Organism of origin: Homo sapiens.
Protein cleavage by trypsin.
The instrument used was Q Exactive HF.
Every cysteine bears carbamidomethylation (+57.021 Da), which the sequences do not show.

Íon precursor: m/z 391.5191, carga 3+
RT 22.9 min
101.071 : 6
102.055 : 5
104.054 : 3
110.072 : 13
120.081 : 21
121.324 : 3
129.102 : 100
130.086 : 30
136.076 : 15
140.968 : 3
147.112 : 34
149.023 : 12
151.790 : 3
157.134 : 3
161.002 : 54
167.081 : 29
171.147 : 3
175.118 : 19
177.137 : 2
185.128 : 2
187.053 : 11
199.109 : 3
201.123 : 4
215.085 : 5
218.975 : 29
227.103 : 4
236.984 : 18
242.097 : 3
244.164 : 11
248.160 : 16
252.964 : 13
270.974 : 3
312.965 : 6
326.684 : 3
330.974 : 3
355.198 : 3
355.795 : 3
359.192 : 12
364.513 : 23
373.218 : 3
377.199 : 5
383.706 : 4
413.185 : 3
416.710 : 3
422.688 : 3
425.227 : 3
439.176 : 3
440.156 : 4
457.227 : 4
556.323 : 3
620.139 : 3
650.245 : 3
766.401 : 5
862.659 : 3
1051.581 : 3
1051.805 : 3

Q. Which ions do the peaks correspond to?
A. {"y1": 147.11, "y2": 248.16, "y3": 377.20, "y5^2": 326.68, "y6^2": 355.20, "y7": 766.40, "y7^2": 383.71, "y8^2": 457.23, "y1-H2O": 129.10, "y1-NH3": 130.09, "y3-H2O": 359.19, "y8-CH4SO^2": 425.23, "b2-H2O": 242.10, "b6-H2O": 650.25, "a1": 101.07, "imm E": 102.06, "imm M": 104.05, "imm F": 120.08}

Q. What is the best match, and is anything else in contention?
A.
1. QMM[Oxidation]GGFKETK - confident

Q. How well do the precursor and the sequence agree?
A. Expected m/z 391.5195; deviation -0.9 ppm.